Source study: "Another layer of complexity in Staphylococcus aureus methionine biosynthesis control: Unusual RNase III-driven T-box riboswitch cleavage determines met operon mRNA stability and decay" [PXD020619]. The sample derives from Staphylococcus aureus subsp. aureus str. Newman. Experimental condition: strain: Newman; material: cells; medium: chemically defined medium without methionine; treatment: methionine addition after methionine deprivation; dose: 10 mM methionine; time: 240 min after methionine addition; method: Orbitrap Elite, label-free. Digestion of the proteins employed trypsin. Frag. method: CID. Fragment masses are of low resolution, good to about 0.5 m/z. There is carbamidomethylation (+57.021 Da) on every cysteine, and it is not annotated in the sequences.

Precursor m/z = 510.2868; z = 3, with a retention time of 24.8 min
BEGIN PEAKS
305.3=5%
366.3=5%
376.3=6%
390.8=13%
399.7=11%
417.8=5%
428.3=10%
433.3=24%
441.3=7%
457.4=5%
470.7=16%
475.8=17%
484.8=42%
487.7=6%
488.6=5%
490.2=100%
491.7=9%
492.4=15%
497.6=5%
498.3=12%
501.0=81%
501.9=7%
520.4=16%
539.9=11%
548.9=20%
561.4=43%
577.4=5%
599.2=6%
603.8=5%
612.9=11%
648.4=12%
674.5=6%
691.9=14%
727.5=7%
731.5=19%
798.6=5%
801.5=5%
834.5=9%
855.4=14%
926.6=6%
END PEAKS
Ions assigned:
- y3, 305.3
- y9++, 366.3
- y4, 376.3
- b10-H2O++, 390.8
- b10++, 399.7
- b11++, 428.3
- y5, 433.3
- b5, 441.3
- b12-H2O++, 475.8
- b12++, 484.8
- y6, 490.2
- b6, 498.3
- b13++, 520.4
- b14-H2O++, 539.9
- b14++, 548.9
- y7, 561.4
- b15++, 577.4
- b16-H2O++, 603.8
- b16++, 612.9
- b17++, 648.4
- y8, 674.5
- b18++ or y18-H2O++, 691.9
- b9, 727.5
- y9, 731.5
- b10, 798.6
- b11, 855.4
Shortlist:
1) KGAAIGAGTAGLAGGAASK, firm, 99%
Modified residues: none
Calculated mass: 1527.8369 Da
Precursor error: +1.1 ppm
Matched intensity: 71%
Backbone bonds with an ion: 11 of 18
Protein: Elastin-binding protein EbpS (ebpS, A6QH29)
Residues whose order the peaks leave open: K1-I5, A7-T9, S18-K19